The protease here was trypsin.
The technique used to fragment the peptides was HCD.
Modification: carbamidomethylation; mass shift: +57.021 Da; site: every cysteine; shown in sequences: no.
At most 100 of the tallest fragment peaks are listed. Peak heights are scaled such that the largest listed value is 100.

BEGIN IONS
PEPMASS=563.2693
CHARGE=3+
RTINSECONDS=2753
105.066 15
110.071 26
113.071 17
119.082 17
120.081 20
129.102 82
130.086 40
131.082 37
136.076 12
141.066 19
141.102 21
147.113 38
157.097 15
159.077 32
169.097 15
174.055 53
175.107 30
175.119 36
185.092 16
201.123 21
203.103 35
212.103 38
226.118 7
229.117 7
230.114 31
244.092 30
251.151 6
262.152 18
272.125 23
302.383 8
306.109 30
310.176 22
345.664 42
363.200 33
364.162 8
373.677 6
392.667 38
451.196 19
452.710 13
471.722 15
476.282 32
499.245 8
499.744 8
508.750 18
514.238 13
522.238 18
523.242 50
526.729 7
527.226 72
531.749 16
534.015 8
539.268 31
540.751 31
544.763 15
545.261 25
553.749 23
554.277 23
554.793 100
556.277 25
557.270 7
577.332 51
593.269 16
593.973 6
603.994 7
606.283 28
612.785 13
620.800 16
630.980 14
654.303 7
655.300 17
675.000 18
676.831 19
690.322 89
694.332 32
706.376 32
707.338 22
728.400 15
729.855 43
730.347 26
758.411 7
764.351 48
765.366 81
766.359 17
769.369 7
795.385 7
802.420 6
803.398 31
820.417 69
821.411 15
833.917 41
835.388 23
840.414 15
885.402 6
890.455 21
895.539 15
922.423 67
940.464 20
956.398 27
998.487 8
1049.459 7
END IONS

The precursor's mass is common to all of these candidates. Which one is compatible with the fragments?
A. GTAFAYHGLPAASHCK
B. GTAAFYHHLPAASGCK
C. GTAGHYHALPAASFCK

B

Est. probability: 99%
Ions assigned: immonium H 110.071; immonium F 120.081; y1-H2O 129.102; y1-NH3 130.086; a2 131.082; immonium Y 136.076; b2-H2O 141.066; y1 147.113; b2 159.077; b3-H2O 212.103; b3 230.114; y7^2 345.664; y3 364.162; y4 451.196; b9^2 499.744; y5 522.238; y10^2 539.268; parent-H2O^3 557.270; y6 593.269; y11^2 620.800; y7 690.322; y12^2 694.332; y13^2 729.855; y14^2 765.366; y8 803.398; b8 885.402; y9 940.464; b9 998.487